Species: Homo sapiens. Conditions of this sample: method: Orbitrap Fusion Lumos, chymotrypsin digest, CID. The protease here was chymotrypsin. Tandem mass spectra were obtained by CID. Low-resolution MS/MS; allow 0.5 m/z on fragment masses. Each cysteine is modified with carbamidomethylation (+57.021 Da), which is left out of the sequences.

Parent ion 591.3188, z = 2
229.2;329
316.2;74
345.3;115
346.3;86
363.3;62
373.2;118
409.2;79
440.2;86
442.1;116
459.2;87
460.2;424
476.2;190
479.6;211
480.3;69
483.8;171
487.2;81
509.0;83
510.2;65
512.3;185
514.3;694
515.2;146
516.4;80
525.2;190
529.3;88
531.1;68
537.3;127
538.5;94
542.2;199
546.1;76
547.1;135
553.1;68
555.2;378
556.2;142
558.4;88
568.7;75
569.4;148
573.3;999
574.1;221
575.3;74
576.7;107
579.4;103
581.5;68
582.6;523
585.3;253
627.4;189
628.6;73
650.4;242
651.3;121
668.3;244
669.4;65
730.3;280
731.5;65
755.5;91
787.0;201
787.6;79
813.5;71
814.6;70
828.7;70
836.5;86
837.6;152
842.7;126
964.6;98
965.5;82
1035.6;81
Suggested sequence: TGGPGGQLPAKAQ
Probability: 0.99
Modifications: none | Elemental formula: C50H84N16O17 | Monoisotopic mass: 1180.6200 Da | Cleavages seen: 8 of 12 | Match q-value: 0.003 | Observed mass: 1180.623 Da | Specificity: one end was not made by the enzyme
Assignments:
| m/z | ion |
|---|---|
| 409.2 | b6-18 |
| 483.8 | y10^2+ |
| 512.3 | y11^2+ |
| 514.3 | y5 |
| 515.2 | y5 M+1 |
| 537.3 | b7-18 |
| 555.2 | b7 |
| 556.2 | b7 M+1 |
| 582.6 | p-18^2+ |
| 627.4 | y6 |
| 628.6 | y6 M+1 |
| 650.4 | b8-18 |
| 668.3 | b8 |
| 669.4 | b8 M+1 |
| 755.5 | y7 |
| 836.5 | b10 |
| 964.6 | b11 |
| 1035.6 | b12 |